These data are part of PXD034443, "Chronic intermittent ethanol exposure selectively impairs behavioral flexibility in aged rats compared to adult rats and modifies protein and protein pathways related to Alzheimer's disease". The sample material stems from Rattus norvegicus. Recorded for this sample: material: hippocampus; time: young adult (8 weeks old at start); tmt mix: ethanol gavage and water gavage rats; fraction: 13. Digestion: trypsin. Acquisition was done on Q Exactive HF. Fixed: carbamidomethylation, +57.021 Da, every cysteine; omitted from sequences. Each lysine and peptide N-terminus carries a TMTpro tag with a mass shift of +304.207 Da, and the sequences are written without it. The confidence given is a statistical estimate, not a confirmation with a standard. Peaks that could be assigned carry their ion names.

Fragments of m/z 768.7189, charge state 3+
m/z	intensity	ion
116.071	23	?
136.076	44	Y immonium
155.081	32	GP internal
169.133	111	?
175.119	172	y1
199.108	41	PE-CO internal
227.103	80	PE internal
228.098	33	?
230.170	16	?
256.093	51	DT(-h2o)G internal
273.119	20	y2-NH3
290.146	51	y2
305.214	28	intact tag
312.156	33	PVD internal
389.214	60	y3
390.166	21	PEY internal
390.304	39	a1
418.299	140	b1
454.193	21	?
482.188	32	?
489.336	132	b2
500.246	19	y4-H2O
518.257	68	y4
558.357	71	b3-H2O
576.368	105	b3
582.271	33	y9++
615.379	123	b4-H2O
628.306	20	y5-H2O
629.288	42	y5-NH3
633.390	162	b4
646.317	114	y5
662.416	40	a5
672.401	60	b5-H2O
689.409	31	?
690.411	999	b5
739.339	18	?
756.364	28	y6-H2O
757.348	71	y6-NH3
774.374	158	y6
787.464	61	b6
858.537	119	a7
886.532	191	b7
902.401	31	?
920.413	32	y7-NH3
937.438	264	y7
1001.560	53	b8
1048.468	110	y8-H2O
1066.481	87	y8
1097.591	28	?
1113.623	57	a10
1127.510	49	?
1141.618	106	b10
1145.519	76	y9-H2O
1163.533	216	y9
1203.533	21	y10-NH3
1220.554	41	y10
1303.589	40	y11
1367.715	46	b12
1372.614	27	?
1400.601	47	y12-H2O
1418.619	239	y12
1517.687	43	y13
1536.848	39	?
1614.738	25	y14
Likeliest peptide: LASGGPVDT(-h2o)GPEYQQEVDR
ID confidence: strong, 90%
Modifications: dehydration on T9; Chemical formula: C93[13C]7H155N25[15N]2O35; Calculated monoisotopic mass: 2303.1354 Da; Protein match: ATP synthase peripheral stalk subunit F6, mitochondrial (Atp5pf, P21571); Organism: Rattus norvegicus; Measured neutral mass: 2303.135 Da